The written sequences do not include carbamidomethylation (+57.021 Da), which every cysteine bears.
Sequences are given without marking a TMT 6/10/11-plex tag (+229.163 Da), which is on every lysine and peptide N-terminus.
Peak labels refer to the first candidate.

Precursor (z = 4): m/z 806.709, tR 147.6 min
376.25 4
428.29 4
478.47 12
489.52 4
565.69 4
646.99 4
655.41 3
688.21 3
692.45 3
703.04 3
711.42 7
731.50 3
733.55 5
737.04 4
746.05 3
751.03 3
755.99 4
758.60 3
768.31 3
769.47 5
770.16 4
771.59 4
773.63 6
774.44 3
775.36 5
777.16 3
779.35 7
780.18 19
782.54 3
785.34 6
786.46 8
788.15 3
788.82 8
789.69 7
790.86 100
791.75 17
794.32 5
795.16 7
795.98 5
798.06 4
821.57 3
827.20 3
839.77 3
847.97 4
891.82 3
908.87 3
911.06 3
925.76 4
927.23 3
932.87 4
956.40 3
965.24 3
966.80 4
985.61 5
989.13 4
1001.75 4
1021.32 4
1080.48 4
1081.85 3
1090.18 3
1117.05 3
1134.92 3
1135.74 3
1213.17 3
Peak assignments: 428.29 (y4); 478.47 (y7++); 1213.17 (y19++); 771.59 (a3)
Leading candidate: KLVQTTYECLM(ox)QAIDAVKPGVR
Confidence: high
Other contenders: none found
Elemental formula: C134[13C]12H246N33[15N]3O40S2
Intensity explained: 6%
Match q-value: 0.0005
Protein: Methionine aminopeptidase 1 (METAP1, P53582)
Location: 247-268
Observed mass: 3222.807 Da
Order not shown by the fragments: K1-V3, Q4-D15, A16-K18, P19-R22

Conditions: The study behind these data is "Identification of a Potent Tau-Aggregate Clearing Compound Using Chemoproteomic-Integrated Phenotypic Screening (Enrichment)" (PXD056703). The sample comes from Homo sapiens. Sample details: strain: SH-SY5Y; material: cell lysate; extract: streptavidin enrichment of probe-labelled proteins. The peptides result from digestion with trypsin. The peptide ions were fragmented by CID; the mass spectrometer was Orbitrap Fusion Lumos. Fragment tolerance: 0.5 m/z.